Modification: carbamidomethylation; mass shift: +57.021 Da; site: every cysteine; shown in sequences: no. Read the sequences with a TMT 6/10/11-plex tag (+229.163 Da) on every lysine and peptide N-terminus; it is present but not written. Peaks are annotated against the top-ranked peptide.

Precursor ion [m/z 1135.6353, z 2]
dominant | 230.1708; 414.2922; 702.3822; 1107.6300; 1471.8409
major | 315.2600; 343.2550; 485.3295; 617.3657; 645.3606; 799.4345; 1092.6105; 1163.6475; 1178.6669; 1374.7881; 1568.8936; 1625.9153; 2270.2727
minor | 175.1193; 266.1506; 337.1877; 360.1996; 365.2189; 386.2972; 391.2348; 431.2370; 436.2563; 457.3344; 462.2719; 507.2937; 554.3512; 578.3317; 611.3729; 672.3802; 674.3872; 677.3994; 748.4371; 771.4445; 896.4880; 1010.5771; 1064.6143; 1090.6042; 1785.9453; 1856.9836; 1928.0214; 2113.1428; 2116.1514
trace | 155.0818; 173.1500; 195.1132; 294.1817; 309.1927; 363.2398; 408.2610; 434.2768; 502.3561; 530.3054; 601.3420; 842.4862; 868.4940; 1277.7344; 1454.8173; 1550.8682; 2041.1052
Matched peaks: 175.1193 = y1 +R; 360.1996 = y4 +GGA; 431.2370 = y5 +A; 530.3054 = y6 +V; 601.3420 = y7 +A; 672.3802 = y8 +A; 771.4445 = y9 +V; 842.4862 = y10 +A; 1010.5771 = y12 +PA; 1107.6300 = y13 +P; 1178.6669 = y14 +A; 1277.7344 = y15 +V; 1374.7881 = y16 +P; 1471.8409 = y17 +P; 1568.8936 = y18 +P; 1625.9153 = y19 +G; 1785.9453 = y20 +C; 1856.9836 = y21 +A; 1928.0214 = y22 +A; 343.2550 = b1 +L; 414.2922 = b2 +A; 485.3295 = b3 +A; 645.3606 = b4 +C; 702.3822 = b5 +G; 799.4345 = b6 +P; 896.4880 = b7 +P; 1092.6105 = b9 +PV; 1163.6475 = b10 +A; 1090.6042 = y13-NH3; 1454.8173 = y17-NH3; 315.2600 = a1; 386.2972 = a2; 457.3344 = a3; 617.3657 = a4; 674.3872 = a5; 868.4940 = a7; 1064.6143 = a9; 2270.2727 = precursor; 155.0818 = int(GP); 195.1132 = int(PP); 266.1506 = int(APP); 294.1817 = int(PPV); 337.1877 = int(APPA); 365.2189 = int(PPVA); 391.2348 = int(PPPV); 436.2563 = int(PPAAV); 462.2719 = int(PPPVA); 507.2937 = int(PPAAVA); 230.1708 = tag ion
What it could be: {"LAACGPPPVAPPAAVAAVAGGAR": 0.99}
PTMs: only the fixed ones
Monoisotopic mass: 2269.2568 Da
Explained intensity: 92%
Source protein: Insulin-like growth factor-binding protein 2 (IGFBP2, P18065)
Protein's organism: Homo sapiens
Observed mass: 2269.256 Da
Order taken from the database: P12-A13, G20-A22

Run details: The analysed material came from Homo sapiens. Recorded for this sample: strain: iPSC line with NKX2-1 GFP and SFTPC tdTomato reporters; material: iPSC-derived alveolar epithelial type 2 cells; genotype: doxycycline-inducible KRAS G12D in AAVS1; extract: whole proteome; tmt mix: doxycycline vs vehicle. Cleavage enzyme: trypsin. Source instrument: Q Exactive HF-X. Note that fragments of known charge are reported as if singly charged.